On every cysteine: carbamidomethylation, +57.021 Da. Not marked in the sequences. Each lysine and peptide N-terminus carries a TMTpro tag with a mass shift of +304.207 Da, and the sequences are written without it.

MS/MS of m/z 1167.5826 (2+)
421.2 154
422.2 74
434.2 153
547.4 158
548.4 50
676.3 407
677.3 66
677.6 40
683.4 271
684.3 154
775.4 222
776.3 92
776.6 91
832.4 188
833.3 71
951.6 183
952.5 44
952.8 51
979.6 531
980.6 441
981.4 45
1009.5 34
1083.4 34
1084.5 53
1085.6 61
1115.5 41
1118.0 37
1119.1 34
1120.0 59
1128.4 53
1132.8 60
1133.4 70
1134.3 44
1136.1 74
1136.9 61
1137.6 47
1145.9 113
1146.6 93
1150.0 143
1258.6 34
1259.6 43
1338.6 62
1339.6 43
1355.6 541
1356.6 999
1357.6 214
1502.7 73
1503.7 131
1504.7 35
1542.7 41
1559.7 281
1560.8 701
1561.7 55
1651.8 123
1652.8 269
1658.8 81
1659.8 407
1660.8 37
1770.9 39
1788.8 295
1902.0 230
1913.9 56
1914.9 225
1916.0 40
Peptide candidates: {"EIEVGFPSSGQTDFDFVR": 0.99}
Modified residues: only the fixed ones | Formula: C99[13C]7H157N23[15N]2O34 | Explained intensity: 44% | Protein match: 2-isopropylmalate synthase (leuA, A0A291Q7F8) | Location: 74-91 | Protein's organism: Streptomyces formicae | Order not shown by the fragments: G10-D13, F14-D15, F16-R18
Fragment ions: {"421.2": "y3", "434.2": "b1", "547.4": "b2", "548.4": "b2 13C", "676.3": "b3", "677.3": "b3 13C", "683.4": "y5", "684.3": "y5 13C", "775.4": "b4", "776.3": "b4 13C", "832.4": "b5", "833.3": "b5 13C", "951.6": "a6", "979.6": "b6", "1009.5": "y8-H2O", "1084.5": "y9", "1146.6": "b8-NH3", "1258.6": "y11", "1338.6": "y12-NH3", "1339.6": "y12-NH3 13C", "1355.6": "y12", "1502.7": "y13", "1542.7": "y14-NH3", "1559.7": "y14", "1651.8": "b13", "1658.8": "y15", "1913.9": "b15"}

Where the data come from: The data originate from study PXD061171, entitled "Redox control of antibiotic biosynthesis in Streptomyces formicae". Organism of origin: Streptomyces formicae. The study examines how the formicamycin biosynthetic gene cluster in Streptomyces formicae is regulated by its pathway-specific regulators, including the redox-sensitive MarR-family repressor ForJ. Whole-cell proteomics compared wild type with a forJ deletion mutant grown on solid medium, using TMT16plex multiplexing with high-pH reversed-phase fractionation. Conditions of this sample: material: whole-cell biomass; medium: SFM agar; time: 5 days growth. Digest: trypsin. Fragmentation by CID; spectra measured on Orbitrap Eclipse. Fragment m/z values are accurate only to about 0.5.